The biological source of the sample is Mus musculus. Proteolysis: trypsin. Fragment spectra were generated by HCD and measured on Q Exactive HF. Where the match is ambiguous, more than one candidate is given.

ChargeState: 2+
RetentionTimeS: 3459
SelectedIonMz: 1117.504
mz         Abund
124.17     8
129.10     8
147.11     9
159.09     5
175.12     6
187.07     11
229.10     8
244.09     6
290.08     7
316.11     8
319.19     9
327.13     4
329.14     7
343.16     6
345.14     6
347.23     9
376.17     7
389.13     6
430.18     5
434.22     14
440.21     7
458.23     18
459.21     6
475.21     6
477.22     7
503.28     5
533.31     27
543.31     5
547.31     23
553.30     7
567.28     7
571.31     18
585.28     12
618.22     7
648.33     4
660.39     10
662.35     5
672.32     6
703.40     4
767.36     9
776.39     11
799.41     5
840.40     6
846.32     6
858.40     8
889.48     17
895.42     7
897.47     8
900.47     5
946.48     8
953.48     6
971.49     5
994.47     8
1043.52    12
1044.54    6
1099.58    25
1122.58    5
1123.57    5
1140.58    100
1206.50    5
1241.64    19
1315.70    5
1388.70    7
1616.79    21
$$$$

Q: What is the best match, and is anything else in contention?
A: AAGEEC(cam)PMFTPPGGETVEQVK, 0.99

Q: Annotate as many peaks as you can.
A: 147.11 is y1 | 503.28 is y4 | 703.40 is y6 | 946.48 is y9 | 1140.58 is y11 | 1241.64 is y12 | 1388.70 is y13 | 1616.79 is y15 | 329.14 is b4 | 618.22 is b6 | 846.32 is b8 | 129.10 is y1-H2O | 1122.58 is y11-H2O | 1123.57 is y11-NH3 | 244.09 is int(GGE) | 316.11 is int(GEE) | 345.14 is int(GGET) | 376.17 is int(PMF) | 389.13 is int(C(cam)PM) | 459.21 is int(ETVE) | 477.22 is int(PMFT)

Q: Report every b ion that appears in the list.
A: b4, b6 and b8.

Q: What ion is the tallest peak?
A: The peak at m/z 1140.58 is y11: the last 11 residues (PPGGETVEQVK), charge 1+.

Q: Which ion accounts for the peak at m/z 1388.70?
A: The ion observed at m/z 1388.70 is y13. It represents the last 13 residues (FTPPGGETVEQVK), charge 1+.

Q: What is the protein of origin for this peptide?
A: Fructose-2,6-bisphosphatase TIGAR (Tigar, Q8BZA9), residues 109 to 129.